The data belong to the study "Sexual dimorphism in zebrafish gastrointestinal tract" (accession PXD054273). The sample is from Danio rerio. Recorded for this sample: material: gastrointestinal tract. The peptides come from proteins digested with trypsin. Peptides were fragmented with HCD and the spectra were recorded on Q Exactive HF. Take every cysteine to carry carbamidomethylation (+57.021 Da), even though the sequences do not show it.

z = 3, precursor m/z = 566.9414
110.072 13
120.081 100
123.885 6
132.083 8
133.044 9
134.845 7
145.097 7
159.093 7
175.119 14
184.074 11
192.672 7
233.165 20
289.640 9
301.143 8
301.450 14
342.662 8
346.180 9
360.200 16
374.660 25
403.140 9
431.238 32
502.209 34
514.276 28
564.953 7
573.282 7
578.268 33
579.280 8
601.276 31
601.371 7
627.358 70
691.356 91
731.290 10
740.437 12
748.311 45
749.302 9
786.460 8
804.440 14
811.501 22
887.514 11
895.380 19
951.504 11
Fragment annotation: 175.119 -> y1 +R, 360.200 -> y3 +GQ, 431.238 -> y4 +A, 578.268 -> y5 +M(+15.99), 289.640 -> y5^2, 691.356 -> y6 +L, 346.180 -> y6^2, 804.440 -> y7 +I, 951.504 -> y8 +F, 403.140 -> b3 +CQN, 502.209 -> b4 +V, 601.276 -> b5 +V, 748.311 -> b6 +M(+15.99), 895.380 -> b7 +F, 514.276 -> y5-CH4SO, 627.358 -> y6-CH4SO, 740.437 -> y7-CH4SO, 887.514 -> y8-CH4SO, 731.290 -> b6-NH3, 133.044 -> a1, 573.282 -> a5, 120.081 -> immonium F
Peptide matches:
- CQNVVM(+15.99)FILM(+15.99)AGQR - confident, 99%
Matched intensity: 75% | Backbone bonds with an ion: 10 of 13 | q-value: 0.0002 | Organism: Danio rerio | Precursor neutral mass: 1697.802 Da